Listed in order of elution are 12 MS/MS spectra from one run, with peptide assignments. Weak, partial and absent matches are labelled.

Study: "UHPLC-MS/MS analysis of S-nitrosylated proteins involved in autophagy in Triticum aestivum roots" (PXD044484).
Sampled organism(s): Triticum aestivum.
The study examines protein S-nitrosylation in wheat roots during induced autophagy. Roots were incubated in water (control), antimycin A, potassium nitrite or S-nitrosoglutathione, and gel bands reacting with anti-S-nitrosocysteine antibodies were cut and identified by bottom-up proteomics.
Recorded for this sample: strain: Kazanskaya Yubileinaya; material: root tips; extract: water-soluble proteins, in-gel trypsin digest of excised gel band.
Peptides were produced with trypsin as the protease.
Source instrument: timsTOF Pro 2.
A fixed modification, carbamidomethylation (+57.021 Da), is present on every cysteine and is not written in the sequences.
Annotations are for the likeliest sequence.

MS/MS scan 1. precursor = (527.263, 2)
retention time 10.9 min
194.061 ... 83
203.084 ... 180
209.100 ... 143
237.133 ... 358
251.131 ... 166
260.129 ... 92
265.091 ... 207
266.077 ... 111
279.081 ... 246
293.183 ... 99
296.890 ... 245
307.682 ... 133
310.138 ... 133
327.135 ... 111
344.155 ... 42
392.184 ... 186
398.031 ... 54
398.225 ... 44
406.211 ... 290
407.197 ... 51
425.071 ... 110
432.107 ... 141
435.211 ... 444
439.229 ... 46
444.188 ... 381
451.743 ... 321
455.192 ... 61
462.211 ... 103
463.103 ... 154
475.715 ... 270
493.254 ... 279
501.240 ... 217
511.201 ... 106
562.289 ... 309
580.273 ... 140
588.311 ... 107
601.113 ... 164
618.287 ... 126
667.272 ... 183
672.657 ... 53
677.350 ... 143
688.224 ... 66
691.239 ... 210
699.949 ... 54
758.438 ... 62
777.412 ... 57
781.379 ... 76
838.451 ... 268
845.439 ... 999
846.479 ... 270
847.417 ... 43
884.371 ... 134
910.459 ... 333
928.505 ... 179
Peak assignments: y6+ 580.273; y7+ +P 677.350; y9+ +PA 845.439; b2+ +HA 209.100
Candidate: HAPAPAYGGGR
Match confidence: 30%
Runners-up: none of these 70%

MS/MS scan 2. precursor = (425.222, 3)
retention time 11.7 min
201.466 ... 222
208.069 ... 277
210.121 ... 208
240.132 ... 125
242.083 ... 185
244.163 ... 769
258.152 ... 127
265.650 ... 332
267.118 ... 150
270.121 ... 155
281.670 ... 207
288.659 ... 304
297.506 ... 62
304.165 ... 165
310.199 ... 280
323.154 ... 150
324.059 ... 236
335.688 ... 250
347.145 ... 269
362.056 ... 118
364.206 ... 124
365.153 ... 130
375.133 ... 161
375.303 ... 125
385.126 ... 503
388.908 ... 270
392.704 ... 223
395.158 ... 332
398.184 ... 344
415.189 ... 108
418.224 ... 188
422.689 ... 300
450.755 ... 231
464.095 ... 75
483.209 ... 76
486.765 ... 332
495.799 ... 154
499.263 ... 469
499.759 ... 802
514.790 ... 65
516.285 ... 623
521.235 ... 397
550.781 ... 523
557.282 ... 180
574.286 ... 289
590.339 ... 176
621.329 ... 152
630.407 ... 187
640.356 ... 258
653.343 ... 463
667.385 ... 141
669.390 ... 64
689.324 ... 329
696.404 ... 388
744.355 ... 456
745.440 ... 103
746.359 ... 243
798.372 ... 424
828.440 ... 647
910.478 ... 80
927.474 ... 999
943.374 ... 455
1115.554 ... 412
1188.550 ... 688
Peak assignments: nothing assigned
Candidate: unidentified

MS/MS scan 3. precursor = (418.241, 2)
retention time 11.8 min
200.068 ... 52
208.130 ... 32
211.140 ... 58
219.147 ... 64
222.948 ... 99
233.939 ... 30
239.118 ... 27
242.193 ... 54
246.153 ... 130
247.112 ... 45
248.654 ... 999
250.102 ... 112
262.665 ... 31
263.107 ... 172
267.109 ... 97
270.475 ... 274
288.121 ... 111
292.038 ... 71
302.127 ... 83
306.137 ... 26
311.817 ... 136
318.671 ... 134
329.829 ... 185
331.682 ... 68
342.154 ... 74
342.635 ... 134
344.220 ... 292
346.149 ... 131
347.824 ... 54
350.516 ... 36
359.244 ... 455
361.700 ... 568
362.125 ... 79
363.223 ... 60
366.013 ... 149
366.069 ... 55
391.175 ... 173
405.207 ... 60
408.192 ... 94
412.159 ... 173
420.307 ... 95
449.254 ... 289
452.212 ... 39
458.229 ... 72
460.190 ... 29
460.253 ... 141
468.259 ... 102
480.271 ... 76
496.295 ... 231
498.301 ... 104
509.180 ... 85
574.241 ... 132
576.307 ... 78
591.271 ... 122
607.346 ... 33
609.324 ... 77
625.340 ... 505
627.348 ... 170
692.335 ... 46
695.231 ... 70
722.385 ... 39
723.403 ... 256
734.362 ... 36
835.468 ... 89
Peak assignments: y2+ +AR 246.153; y3+ +L 359.244; y4+ +H 496.295; y4++ 248.654; y5+ +E 625.340; y6+ +P 722.385; y6++ 361.700; b2+ +LP 211.140; p+ 835.468
Candidate: LPEHLAR
Match confidence: 65%
Runners-up: none of these 35%

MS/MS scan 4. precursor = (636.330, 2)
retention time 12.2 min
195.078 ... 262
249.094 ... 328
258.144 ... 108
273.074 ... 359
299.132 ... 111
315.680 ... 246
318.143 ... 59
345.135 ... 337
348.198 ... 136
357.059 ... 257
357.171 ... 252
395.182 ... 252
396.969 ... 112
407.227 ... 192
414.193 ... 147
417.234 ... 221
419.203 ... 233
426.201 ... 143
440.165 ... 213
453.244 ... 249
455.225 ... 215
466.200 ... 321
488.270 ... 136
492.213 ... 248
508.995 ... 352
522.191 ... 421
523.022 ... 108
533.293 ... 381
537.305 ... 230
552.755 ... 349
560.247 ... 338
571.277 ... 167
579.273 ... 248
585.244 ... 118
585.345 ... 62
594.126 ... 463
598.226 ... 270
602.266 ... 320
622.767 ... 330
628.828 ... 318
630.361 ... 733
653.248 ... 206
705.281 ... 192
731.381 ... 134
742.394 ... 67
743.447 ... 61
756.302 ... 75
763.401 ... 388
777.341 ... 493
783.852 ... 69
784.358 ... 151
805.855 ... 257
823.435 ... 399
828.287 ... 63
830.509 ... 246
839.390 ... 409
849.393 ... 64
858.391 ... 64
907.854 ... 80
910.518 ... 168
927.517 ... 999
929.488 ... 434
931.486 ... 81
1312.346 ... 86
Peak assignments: y5+ 630.361; y6+ +L 743.447; y8+ +PS 927.517; b4+ 345.135; y7-NH3++ 407.227
Candidate: EGSAPSLPETKR
Match confidence: 30%
Runners-up: none of these 70%

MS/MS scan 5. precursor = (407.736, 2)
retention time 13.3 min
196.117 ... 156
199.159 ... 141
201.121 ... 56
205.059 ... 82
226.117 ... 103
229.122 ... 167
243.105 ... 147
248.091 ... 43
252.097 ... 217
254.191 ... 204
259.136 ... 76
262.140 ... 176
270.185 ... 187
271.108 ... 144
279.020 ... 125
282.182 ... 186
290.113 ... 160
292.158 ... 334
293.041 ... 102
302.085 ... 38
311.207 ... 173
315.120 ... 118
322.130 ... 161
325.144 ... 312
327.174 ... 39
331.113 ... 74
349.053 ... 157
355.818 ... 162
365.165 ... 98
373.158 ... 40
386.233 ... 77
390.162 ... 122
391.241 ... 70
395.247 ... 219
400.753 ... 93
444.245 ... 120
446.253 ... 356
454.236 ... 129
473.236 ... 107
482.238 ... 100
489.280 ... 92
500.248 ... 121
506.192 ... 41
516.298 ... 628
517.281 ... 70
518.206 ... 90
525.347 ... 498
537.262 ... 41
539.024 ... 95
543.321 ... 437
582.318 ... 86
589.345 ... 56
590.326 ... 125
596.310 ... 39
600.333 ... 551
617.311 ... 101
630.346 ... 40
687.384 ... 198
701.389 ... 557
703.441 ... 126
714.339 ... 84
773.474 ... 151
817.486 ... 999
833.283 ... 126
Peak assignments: y2+ +DK 262.140; y4+ +AL 446.253; y5+ +P 543.321; y6+ +G 600.333; y7+ +T 701.389; y6-H2O+ 582.318; y6-NH3++ 292.158; internal-GPA 226.117; internal-PAL 282.182
Candidate: LTGPALDK
Match confidence: 90%
Runners-up: nothing close
Backbone bonds with an ion: 5 of 7
Order taken from the database: A5-L6, D7-K8

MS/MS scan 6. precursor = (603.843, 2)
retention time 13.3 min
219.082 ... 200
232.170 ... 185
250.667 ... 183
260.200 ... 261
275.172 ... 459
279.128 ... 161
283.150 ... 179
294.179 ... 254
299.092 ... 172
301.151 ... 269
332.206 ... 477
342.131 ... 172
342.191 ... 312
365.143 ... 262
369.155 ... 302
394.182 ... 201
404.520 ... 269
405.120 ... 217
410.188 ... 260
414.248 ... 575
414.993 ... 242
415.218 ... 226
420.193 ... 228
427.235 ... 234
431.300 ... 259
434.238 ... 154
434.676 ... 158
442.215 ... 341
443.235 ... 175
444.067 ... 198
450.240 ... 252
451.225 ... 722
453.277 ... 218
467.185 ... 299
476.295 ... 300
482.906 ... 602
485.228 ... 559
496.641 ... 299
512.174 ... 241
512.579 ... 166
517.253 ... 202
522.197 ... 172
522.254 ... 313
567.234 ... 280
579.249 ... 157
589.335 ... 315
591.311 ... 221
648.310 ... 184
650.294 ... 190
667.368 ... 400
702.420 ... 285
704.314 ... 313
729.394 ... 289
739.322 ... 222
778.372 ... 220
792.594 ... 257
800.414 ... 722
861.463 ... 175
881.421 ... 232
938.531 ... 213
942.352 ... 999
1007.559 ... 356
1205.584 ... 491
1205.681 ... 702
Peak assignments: y2+ +LK 260.200; y5+ +SQN 589.335; y6+ +L 702.420; y9+ +AYA 1007.559
Candidate: KAAYALSQNLK
Match confidence: 75%
Runners-up: none of these 25%

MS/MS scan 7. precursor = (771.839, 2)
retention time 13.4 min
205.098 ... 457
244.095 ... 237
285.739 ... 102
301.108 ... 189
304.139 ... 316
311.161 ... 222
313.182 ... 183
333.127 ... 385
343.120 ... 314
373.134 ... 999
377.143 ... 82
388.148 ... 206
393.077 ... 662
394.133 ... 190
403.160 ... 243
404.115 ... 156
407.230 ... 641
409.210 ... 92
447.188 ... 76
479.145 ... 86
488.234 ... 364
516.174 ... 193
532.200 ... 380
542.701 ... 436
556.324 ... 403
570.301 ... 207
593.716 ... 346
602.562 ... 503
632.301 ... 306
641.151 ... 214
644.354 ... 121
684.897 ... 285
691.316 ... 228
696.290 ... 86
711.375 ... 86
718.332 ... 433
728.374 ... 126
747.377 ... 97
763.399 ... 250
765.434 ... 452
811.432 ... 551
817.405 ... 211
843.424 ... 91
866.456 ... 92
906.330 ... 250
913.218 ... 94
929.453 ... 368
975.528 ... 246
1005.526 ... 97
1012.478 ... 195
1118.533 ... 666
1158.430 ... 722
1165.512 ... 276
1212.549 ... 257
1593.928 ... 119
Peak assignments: nothing assigned
Candidate: not identified

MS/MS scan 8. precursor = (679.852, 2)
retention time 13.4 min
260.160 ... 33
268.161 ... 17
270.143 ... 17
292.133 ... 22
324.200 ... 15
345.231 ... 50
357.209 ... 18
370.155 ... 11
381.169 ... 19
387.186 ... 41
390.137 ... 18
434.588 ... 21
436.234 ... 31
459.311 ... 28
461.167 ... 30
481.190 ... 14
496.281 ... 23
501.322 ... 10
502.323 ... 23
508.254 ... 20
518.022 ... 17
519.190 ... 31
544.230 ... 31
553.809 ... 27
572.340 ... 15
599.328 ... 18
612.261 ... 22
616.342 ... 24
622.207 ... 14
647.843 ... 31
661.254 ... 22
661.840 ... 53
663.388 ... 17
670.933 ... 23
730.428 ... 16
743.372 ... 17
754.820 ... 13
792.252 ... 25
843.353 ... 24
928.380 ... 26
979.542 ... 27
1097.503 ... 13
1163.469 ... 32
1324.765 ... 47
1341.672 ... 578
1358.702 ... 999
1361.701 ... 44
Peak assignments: y3+ +AVR 345.231; y4+ +R 501.322; b4+ 387.186; p+ 1358.702
Candidate: SAIDGGLDERAVR
Match confidence: 45%
Runners-up: none of these 55%

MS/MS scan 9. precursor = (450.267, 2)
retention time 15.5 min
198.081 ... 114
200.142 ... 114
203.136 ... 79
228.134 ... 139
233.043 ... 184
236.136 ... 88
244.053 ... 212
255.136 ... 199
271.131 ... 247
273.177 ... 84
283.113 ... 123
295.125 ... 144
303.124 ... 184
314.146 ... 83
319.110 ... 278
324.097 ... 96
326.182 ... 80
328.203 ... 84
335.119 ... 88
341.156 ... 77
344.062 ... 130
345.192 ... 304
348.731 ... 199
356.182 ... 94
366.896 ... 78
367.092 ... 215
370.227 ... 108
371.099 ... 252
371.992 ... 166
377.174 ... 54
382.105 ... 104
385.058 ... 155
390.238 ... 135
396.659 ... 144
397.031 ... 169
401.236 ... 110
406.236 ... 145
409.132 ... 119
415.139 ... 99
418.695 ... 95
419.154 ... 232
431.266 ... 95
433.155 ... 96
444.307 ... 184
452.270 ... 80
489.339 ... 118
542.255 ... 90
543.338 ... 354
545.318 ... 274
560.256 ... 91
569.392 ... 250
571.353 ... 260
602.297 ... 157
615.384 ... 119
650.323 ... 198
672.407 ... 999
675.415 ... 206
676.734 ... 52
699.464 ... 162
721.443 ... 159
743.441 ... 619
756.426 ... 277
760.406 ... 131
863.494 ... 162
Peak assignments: y5+ 571.353; y6+ +T 672.407; y7+ +A 743.441; b3+ +GVA 228.134; a3+ 200.142
Candidate: GVATPQAKK
Match confidence: 45%
Runners-up: none of these 55%

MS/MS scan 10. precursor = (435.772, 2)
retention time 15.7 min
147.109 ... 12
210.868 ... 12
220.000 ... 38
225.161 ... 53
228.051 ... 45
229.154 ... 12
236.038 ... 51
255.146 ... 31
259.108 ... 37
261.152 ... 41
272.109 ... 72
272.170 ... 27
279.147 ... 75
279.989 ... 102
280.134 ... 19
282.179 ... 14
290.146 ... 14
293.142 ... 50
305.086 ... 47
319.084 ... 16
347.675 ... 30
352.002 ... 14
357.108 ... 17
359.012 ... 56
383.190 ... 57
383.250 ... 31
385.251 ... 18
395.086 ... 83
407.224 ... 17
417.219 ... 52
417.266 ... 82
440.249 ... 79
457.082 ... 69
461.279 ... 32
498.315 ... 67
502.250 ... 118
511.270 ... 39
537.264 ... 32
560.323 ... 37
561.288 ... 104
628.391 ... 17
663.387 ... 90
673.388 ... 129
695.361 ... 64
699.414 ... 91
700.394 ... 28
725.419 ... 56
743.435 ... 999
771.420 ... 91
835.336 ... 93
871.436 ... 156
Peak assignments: y2+ +PR 272.170; b4+ 385.251; y2-NH3+ 255.146
Candidate: TLAVTLPR
Match confidence: 35%
Runners-up: none of these 65%

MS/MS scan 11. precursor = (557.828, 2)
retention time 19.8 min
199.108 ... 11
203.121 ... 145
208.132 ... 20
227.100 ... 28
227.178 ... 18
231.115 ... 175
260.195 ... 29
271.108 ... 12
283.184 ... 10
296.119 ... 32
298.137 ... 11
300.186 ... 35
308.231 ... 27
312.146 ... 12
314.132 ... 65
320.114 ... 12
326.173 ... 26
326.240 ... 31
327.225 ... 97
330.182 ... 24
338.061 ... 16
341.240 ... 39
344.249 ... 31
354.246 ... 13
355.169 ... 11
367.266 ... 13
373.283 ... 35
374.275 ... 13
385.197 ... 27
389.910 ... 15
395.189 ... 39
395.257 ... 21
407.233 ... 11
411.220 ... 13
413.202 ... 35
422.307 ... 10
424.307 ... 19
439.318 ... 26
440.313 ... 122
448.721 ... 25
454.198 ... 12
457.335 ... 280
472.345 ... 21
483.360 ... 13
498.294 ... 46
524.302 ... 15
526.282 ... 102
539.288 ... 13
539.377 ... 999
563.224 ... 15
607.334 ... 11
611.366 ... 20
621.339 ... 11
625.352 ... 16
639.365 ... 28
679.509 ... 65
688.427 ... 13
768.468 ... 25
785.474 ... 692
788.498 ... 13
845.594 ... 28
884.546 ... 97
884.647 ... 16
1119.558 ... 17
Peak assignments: y2+ +LK 260.195; y3+ +L 373.283; y4+ +V 472.345; y6+ +ES 688.427; y7+ +P 785.474; y8+ +V 884.546; b2+ +MV 231.115; b3+ +V 330.182; a2+ 203.121; internal-PES 314.132; internal-VLL 326.240; internal-VPES 413.202; internal-PESVL 526.282; internal-PESVLL 639.365
Candidate: MVVPESVLLK
Match confidence: 99%
Runners-up: nothing close
Backbone bonds with an ion: 6 of 9
Order taken from the database: M1-V2, E5-S6, L9-K10

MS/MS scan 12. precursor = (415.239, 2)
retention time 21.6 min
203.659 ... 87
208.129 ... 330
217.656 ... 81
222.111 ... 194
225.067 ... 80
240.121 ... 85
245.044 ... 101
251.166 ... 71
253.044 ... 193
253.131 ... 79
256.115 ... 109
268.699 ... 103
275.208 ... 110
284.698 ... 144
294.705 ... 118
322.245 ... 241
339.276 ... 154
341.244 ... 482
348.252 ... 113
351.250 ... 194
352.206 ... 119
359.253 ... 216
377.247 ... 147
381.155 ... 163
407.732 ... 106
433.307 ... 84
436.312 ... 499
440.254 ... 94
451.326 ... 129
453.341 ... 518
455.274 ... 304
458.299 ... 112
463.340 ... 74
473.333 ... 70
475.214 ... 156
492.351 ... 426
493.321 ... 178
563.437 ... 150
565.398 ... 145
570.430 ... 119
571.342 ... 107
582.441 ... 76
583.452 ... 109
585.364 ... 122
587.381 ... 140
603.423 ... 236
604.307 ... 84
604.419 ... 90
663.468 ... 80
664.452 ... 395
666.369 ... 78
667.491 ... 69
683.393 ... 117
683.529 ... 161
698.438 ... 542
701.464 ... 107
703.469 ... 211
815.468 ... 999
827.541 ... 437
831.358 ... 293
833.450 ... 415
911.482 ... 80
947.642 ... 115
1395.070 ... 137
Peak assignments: nothing assigned
Candidate: no peptide assigned